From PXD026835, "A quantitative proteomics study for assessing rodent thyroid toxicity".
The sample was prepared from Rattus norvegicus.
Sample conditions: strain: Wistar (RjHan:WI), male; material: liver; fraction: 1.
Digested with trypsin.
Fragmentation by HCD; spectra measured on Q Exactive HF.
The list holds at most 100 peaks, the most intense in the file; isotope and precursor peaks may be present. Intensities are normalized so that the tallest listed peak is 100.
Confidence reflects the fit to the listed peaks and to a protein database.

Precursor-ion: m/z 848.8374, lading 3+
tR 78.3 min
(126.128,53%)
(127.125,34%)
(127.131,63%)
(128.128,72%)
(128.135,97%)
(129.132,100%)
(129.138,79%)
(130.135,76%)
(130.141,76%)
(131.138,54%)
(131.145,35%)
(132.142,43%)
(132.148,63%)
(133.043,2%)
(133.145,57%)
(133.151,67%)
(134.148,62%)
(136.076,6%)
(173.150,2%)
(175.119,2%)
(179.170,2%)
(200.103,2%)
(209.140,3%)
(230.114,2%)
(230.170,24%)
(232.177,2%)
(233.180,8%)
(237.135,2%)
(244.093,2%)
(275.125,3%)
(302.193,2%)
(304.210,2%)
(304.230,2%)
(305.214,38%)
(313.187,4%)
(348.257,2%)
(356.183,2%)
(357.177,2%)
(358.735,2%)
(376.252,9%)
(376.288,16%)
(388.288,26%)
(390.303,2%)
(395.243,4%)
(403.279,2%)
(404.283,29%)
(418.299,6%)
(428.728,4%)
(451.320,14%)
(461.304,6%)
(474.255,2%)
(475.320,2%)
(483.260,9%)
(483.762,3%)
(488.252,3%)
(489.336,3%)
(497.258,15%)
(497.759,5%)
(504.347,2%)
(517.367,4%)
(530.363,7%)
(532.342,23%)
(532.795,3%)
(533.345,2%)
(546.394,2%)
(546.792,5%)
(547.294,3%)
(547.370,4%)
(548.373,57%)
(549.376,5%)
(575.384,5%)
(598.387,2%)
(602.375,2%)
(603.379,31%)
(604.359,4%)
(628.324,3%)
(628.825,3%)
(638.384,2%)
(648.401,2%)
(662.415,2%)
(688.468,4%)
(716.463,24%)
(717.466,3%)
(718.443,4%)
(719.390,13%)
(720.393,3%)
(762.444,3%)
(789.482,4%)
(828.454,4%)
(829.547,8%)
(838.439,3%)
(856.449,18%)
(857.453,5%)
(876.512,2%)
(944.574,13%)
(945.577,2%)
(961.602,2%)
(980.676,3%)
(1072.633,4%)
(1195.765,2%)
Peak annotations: y(1) +K[TMTpro] at 451.320, y(2) +P at 548.373, y(3) +K[TMTpro] at 980.676, y(5) +SQ at 1195.765, y(5)²⁺ at 598.387, b(1) +[TMTpro]-V at 404.283, b(2) +Q at 532.342, b(3) +A at 603.379, b(4) +L at 716.463, b(5) +L at 829.547, b(6) +D at 944.574, b(7) +Q at 1072.633, y(2)-H2O at 530.363, a(1) at 376.288, a(2) at 504.347, a(3) at 575.384, a(4) at 688.468, QA internal at 200.103, DQ internal at 244.093, QAL internal at 313.187, LDQ internal at 357.177, SQK[TMTpro] internal at 648.401, NSQK[TMTpro] internal at 762.444, Imm-Y at 136.076, whole tag at 305.214, reporter at 126.128, reporter at 127.125, reporter at 127.131, reporter at 128.128, reporter at 128.135, reporter at 129.132, reporter at 129.138, reporter at 130.135, reporter at 130.141, reporter at 131.138, reporter at 131.145, reporter at 132.142, reporter at 132.148, reporter at 133.145, reporter at 133.151, reporter at 134.148, b(2) iso1 at 533.345, y(2) iso1 at 549.376, b(4) iso1 at 717.466, b(6) iso1 at 945.577
Match: [TMTpro]-VQALLDQYNSQK[TMTpro]PK[TMTpro] [99%]
Molecular formula: C96[13C]21H193N23[15N]6O32
Precursor error: +0.4 ppm
Bonds covered: 11 of 13
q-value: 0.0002
Source protein: Catalase (Cat, P04762)
Protein's organism: Rattus norvegicus
Neutral mass: 2543.490 Da
Order not fixed by the main ion series: Y8-N9, S10-Q11